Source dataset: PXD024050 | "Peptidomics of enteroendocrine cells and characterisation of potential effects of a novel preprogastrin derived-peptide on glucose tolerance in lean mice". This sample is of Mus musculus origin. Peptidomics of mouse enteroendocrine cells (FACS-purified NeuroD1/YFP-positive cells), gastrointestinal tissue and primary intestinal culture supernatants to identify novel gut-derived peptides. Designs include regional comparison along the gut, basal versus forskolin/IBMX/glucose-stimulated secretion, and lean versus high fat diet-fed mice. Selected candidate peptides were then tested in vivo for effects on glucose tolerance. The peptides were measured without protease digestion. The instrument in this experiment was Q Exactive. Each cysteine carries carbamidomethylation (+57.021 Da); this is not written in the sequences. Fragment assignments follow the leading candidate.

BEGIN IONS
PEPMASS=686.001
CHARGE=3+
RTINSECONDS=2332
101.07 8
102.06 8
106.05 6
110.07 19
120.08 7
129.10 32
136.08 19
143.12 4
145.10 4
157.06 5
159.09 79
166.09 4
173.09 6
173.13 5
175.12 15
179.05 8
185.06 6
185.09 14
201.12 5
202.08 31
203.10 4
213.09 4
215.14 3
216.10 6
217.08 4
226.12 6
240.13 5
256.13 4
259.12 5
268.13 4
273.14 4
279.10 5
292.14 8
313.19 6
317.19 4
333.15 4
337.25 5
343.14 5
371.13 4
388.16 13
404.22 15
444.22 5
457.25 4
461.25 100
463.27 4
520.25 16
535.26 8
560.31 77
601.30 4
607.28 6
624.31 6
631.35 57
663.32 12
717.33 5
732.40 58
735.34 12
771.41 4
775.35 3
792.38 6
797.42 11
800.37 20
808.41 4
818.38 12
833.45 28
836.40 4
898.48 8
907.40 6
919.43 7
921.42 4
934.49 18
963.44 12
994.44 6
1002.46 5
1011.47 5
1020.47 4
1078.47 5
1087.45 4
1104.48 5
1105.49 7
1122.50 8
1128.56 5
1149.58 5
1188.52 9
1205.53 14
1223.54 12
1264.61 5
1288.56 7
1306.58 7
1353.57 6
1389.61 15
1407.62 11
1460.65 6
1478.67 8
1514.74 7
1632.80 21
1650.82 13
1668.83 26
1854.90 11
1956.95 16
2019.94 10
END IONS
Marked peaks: y_1 (175.12) | y_3 (317.19) | y_4 (404.22) | y_5 (461.25) | y_6 (560.31) | y_7 (631.35) | y_8 (732.40) | y_9 (833.45) | y_10 (934.49) | y_12 (1149.58) | y_13 (1264.61) | y_15 (1514.74) | y_17 (1668.83) | y_18 (1854.90) | b_2 (202.08) | b_3 (388.16) | b_7 (792.38) | b_8 (907.40) | b_9 (994.44) | b_10 (1122.50) | b_11 (1223.54) | y_5-NH3 (444.22) | y_17-H2O (1650.82) | b_2-NH3 (185.06) | b_3-NH3 (371.13) | b_7-NH3 (775.35) | b_10-H2O (1104.48) | b_11-H2O (1205.53) | b_12-H2O (1306.58) | b_13-H2O (1407.62) | b_14-H2O (1478.67) | b_16-NH3++ (818.38) | int. TA-CO (145.10) | int. TA (173.09) | int. TT-H2O (185.09) | int. TT (203.10) | int. SQ (216.10) | int. PGH (292.14) | int. PGHLD (520.25) | int. PGHLDS (607.28) | imm. Q (101.07) | imm. H (110.07) | imm. W (159.09)
Interpretation: SNWPGHLDSQTTTAVGSAAR - 99%
Mods: none; Formula: C86H134N28O31; Taxon: Mus musculus